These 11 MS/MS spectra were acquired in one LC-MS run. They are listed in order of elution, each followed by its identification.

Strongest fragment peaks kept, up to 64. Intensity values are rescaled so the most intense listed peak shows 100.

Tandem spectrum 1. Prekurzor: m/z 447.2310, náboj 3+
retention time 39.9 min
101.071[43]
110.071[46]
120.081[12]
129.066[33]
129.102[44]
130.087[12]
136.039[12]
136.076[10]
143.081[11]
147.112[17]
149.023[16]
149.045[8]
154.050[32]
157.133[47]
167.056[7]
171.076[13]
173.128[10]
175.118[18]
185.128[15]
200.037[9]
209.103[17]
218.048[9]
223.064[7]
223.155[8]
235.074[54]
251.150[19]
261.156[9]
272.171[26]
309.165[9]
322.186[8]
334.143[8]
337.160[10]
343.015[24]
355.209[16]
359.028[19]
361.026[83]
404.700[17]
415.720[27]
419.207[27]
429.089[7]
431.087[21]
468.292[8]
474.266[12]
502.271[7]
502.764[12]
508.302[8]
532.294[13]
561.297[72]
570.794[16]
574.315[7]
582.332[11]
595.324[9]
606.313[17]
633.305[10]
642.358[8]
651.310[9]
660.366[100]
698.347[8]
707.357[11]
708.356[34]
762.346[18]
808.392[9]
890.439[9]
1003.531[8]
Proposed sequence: GAAHLKDDIM[Oxidation]PR (confident, 99%)
Fragment matches: 110.071 = imm. H, 101.071 = a(2), 129.066 = b(2), 419.207 = y(3), 272.171 = y(2), 762.346 = y(6), 175.118 = y(1), 606.313 = y(10)(2+), 404.700 = b(8)(2+), 355.209 = y(3)-CH4SO, 570.794 = y(9)(2+), 532.294 = y(4), 337.160 = b(4), 309.165 = a(4), 890.439 = y(7), 808.392 = b(8), 468.292 = y(4)-CH4SO, 322.186 = int AHL, 1003.531 = y(8), 698.347 = y(6)-CH4SO, 502.271 = y(8)(2+), 574.315 = y(10)-CH4SO(2+)
Another precursor seems to contribute: SM[Oxidation]VSAVER (2+), giving 235.074 = b(2), 334.143 = b(3), 474.266 = y(4), 561.297 = y(5), 660.366 = y(6)

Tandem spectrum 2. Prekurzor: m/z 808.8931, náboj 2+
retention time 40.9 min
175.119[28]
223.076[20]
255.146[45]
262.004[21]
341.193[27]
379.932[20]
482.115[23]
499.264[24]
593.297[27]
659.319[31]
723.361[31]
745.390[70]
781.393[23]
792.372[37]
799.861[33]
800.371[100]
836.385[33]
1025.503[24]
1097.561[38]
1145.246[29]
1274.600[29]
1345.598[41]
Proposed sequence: LGENPNRGGESYAPR (fairly confident, 90%)
Fragment matches: 800.371 = p-NH3(2+), 255.146 = y(2)-NH3, 1345.598 = b(13), 836.385 = y(8), 659.319 = y(12)(2+), 1274.600 = b(12), 175.119 = y(1), 593.297 = y(5), 781.393 = b(7)

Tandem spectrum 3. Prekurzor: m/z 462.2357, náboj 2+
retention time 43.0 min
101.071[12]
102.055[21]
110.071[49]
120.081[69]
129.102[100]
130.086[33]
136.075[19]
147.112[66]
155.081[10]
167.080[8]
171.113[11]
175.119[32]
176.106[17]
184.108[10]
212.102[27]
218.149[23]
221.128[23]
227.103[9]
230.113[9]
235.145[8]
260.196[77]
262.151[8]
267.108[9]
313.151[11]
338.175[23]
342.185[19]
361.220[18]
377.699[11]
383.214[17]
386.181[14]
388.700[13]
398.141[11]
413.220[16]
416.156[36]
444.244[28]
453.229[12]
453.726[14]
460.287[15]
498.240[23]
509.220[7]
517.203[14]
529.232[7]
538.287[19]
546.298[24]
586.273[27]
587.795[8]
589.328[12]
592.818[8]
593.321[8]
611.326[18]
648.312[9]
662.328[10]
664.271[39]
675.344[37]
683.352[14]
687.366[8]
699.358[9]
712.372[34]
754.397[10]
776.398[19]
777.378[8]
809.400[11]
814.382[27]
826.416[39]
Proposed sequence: FTHYDLK (confident, 99%)
Fragment matches: 129.102 = y(1)-H2O, 260.196 = y(2), 120.081 = imm. F, 147.112 = y(1), 110.071 = imm. H, 664.271 = b(5), 675.344 = y(5), 416.156 = int HYD, 130.086 = y(1)-NH3, 221.128 = a(2), 338.175 = y(5)(2+), 538.287 = y(4), 776.398 = y(6), 136.075 = imm. Y, 386.181 = b(3), 517.203 = int THYD, 388.700 = y(6)(2+), 453.229 = p-H2O(2+)
Another precursor seems to contribute: KGC[Carbamidomethyl]YVGQEVVSR (3+), giving 175.119 = y(1), 262.151 = y(2), 361.220 = y(3), 460.287 = y(4), 509.220 = b(4), 589.328 = y(5)

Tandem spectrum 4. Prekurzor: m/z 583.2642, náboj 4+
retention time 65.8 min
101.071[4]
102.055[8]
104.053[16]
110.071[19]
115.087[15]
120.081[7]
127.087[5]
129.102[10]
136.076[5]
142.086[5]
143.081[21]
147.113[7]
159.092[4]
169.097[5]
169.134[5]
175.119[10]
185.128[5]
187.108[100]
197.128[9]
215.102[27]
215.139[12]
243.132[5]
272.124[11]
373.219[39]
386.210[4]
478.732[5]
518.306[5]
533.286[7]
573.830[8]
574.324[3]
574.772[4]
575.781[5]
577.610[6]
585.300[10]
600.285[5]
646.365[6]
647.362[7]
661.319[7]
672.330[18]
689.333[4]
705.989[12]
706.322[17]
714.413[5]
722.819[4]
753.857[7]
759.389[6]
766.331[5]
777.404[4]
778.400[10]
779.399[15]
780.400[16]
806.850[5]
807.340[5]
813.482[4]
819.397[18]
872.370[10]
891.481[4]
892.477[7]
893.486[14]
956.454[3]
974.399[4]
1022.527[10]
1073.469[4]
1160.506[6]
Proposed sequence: DVMADQREDGAVSHFSPDPTR (fairly confident, 90%)
Fragment matches: 187.108 = a(2), 373.219 = y(3), 215.102 = b(2), 110.071 = imm. H, 672.330 = y(6), 819.397 = y(7), 706.322 = y(19)(3+) iso1, 104.053 = imm. M, 705.989 = y(19)(3+), 175.119 = y(1), 585.300 = y(5), 102.055 = imm. E, 120.081 = imm. F, 478.732 = y(8)(2+), 600.285 = y(16)(3+), 101.071 = imm. Q, 956.454 = y(8)

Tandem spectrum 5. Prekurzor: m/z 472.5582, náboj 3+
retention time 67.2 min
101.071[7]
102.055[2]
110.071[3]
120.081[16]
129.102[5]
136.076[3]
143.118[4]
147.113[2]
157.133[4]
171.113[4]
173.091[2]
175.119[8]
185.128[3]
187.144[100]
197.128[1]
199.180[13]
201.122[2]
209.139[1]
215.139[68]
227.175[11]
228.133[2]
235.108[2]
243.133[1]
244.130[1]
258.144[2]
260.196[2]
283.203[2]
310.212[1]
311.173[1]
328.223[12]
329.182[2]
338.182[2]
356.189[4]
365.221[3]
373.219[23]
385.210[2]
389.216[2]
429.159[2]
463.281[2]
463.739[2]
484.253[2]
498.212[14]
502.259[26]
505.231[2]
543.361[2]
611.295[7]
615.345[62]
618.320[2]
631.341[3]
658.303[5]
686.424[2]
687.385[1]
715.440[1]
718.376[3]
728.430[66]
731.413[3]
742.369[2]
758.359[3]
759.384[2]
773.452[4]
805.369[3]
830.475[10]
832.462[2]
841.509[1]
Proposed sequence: KTPDTDFLC[Carbamidomethyl]YR (fairly confident, 90%)
Fragment matches: 120.081 = imm. F, 498.212 = y(3), 175.119 = y(1), 611.295 = y(4), 658.303 = b(6), 136.076 = imm. Y, 758.359 = y(5), 805.369 = b(7), 338.182 = y(2)
Another precursor seems to contribute: IGSALLVDR (2+), giving 171.113 = b(2), 258.144 = b(3), 329.182 = b(4), 389.216 = y(3), 773.452 = y(7), 830.475 = y(8)

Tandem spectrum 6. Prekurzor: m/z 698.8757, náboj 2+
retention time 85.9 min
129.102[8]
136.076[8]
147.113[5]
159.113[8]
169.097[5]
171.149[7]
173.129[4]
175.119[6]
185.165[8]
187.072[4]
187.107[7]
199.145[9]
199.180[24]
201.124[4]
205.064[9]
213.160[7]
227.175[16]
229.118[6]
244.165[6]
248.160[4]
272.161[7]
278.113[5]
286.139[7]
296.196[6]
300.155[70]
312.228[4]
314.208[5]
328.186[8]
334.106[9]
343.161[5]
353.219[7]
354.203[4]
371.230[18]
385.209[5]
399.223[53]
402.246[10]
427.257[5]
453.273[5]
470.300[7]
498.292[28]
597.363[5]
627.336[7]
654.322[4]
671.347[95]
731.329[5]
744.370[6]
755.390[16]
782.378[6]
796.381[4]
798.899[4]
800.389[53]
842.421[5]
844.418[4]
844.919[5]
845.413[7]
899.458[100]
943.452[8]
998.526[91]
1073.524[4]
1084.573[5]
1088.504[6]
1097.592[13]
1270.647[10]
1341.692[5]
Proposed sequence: ADLVVVEPGDINR (confident, 99%)
Fragment matches: 899.458 = y(8), 671.347 = y(6), 998.526 = y(9), 300.155 = b(3), 399.223 = b(4), 800.389 = y(7), 498.292 = b(5), 371.230 = a(4), 1097.592 = y(10), 402.246 = y(3), 199.145 = int VV, 185.165 = int LV-CO, 328.186 = int DLV, 272.161 = a(3), 286.139 = int GDI, 470.300 = a(5), 171.149 = int VV-CO, 213.160 = int LV, 782.378 = y(7)-H2O, 175.119 = y(1), 229.118 = int DL, 343.161 = int DIN, 597.363 = b(6), 427.257 = int DLVV, 201.124 = int DL-CO, 187.072 = b(2), 312.228 = int LVV, 654.322 = y(6)-NH3

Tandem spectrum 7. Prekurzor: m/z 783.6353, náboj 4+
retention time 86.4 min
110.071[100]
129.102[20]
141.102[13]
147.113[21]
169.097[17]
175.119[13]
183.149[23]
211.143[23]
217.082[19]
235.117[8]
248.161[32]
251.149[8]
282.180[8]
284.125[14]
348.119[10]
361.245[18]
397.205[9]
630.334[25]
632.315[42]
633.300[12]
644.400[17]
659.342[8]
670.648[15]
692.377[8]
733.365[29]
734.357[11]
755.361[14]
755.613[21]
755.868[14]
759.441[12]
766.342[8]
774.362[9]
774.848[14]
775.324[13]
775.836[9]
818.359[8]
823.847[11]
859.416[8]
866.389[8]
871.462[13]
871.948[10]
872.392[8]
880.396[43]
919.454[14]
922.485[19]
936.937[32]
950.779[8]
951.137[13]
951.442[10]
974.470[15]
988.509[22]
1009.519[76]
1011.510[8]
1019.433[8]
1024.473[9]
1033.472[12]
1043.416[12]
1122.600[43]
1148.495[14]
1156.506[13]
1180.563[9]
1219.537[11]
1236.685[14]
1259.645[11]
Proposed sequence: IPADC[Carbamidomethyl]SVEFHPHGGSPAIHLSYDSPVLTK (confident, 99%)
Fragment matches: 110.071 = imm. H, 1009.519 = y(9), 1122.600 = y(10), 880.396 = b(17)(2+), 936.937 = b(18)(2+), 248.161 = y(2), 630.334 = y(11)(2+), 211.143 = b(2), 183.149 = a(2), 988.509 = y(19)(2+), 755.613 = y(28)(4+) iso1, 147.113 = y(1), 129.102 = y(1)-H2O, 922.485 = y(8), 361.245 = y(3), 169.097 = int PA, 644.400 = y(6), 670.648 = b(19)(3+), 974.470 = y(27)(3+), 755.868 = y(28)(4+) iso2, 284.125 = int PAD, 755.361 = y(28)(4+), 1156.506 = b(10), 141.102 = int PA-CO, 871.462 = y(17)(2+), 1259.645 = y(11), 397.205 = b(4), 251.149 = int IH, 1019.433 = b(9), 872.392 = b(8), 950.779 = y(26)(3+), 659.342 = y(19)(3+), 282.180 = b(3), 235.117 = int HP

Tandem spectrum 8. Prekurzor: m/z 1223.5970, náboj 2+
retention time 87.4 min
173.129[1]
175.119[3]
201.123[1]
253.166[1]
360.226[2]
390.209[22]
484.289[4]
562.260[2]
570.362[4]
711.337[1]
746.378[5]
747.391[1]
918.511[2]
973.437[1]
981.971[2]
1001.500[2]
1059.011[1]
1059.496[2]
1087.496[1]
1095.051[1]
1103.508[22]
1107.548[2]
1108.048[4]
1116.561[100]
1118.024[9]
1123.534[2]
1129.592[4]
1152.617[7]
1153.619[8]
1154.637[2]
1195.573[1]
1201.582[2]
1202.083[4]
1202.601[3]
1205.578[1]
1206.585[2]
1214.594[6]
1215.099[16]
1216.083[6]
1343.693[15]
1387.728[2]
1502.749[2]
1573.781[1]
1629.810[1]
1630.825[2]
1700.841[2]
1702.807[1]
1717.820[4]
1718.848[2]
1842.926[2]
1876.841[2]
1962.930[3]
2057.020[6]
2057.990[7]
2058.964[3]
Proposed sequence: VDLRPGQTFTLDNNEALGDQSR (fairly confident, 90%)
Fragment matches: 1116.561 = y(20)(2+), 390.209 = y(3), 1103.508 = y(10), 1215.099 = p-NH3(2+), 1343.693 = b(12), 1214.594 = p-H2O(2+), 2057.020 = b(19), 746.378 = y(7), 1108.048 = y(20)-NH3(2+), 484.289 = b(4), 1962.930 = y(18), 175.119 = y(1), 1107.548 = y(20)-H2O(2+), 1700.841 = b(15), 562.260 = y(5), 981.971 = y(18)(2+), 973.437 = y(18)-NH3(2+)

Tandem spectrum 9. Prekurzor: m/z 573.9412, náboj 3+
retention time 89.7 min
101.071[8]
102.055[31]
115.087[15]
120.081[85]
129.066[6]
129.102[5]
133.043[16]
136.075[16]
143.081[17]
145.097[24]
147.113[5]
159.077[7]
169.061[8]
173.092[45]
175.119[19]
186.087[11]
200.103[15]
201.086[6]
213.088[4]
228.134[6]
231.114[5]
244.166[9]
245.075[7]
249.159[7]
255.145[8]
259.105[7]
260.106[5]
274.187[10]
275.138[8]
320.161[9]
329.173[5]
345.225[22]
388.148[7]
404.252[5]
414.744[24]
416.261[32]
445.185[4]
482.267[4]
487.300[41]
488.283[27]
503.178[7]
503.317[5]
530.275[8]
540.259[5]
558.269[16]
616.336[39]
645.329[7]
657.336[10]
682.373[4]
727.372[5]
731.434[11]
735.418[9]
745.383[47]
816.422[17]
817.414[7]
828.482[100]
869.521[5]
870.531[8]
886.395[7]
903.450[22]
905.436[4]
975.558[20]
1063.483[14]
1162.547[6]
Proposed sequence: AAGMGGIVC[Carbamidomethyl]SAEEAAAVR (confident, 99%)
Fragment matches: 745.383 = y(7), 487.300 = y(5), 616.336 = y(6), 416.261 = y(4), 102.055 = imm. E, 345.225 = y(3), 903.450 = y(9), 175.119 = y(1), 816.422 = y(8), 143.081 = b(2), 133.043 = imm. C(cam), 558.269 = b(7), 115.087 = a(2), 200.103 = b(3), 1063.483 = y(10), 657.336 = b(8), 274.187 = y(2), 530.275 = a(7), 886.395 = b(10)-H2O, 1162.547 = y(11), 228.134 = int GGI, 260.106 = int AGM, 540.259 = b(7)-H2O, 727.372 = y(7)-H2O, 445.185 = b(6)
Another precursor seems to contribute: TAFPDIVTGVK (2+), giving 147.113 = y(1), 173.092 = b(2), 320.161 = b(3), 404.252 = y(4), 503.317 = y(5), 731.434 = y(7), 828.482 = y(8)

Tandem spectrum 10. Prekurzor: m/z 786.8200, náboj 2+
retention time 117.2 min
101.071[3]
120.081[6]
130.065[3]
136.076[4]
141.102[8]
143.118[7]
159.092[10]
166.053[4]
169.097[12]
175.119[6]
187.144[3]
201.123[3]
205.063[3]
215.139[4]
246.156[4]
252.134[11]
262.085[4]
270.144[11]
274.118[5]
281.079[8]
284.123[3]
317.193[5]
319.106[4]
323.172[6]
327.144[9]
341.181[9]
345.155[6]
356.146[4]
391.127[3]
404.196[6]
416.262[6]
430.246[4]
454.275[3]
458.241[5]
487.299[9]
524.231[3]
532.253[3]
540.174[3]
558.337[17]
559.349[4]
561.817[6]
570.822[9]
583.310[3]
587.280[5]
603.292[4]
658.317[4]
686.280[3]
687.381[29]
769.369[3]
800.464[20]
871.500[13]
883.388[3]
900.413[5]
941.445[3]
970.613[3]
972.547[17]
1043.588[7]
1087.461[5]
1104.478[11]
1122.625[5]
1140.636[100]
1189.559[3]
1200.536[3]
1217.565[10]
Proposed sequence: VTPEEMQAFMQDM[Oxidation] (fairly confident, 90%)
Fragment matches: 281.079 = y(2), 120.081 = imm. F, 166.053 = y(1), 201.123 = b(2), 540.174 = y(4), 391.127 = y(3)-H2O, 101.071 = imm. Q
Another precursor seems to contribute: WSAIEAQNM[Oxidation]GIPATAIEAAVAAR (3+), giving 175.119 = y(1), 246.156 = y(2), 274.118 = b(2), 317.193 = y(3), 345.155 = b(3), 416.262 = y(4), 458.241 = b(4), 487.299 = y(5), 558.337 = y(6), 587.280 = b(5), 658.317 = b(6), 687.381 = y(7), 800.464 = y(8), 871.500 = y(9), 972.547 = y(10), 1043.588 = y(11), 1104.478 = b(10), 1140.636 = y(12), 1217.565 = b(11)

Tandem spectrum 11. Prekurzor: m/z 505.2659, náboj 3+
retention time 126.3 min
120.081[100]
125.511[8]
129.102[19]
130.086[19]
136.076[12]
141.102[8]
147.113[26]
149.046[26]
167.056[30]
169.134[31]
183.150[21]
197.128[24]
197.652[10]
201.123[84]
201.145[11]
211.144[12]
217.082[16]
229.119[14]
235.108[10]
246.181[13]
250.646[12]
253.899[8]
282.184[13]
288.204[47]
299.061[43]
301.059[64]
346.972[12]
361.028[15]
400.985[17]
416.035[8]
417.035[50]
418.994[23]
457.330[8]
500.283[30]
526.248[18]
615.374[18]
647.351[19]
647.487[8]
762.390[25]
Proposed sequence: DEPLAILDFPDIR (fairly confident, 90%)
Fragment matches: 120.081 = imm. F, 288.204 = y(2), 500.283 = y(4), 647.351 = y(5), 526.248 = b(5), 217.082 = a(2), 282.184 = int PLA, 250.646 = y(4)(2+)

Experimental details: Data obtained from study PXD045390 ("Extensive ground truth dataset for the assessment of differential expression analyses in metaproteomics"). Digested with trypsin. Data were collected with HCD fragmentation on Orbitrap Exploris 480.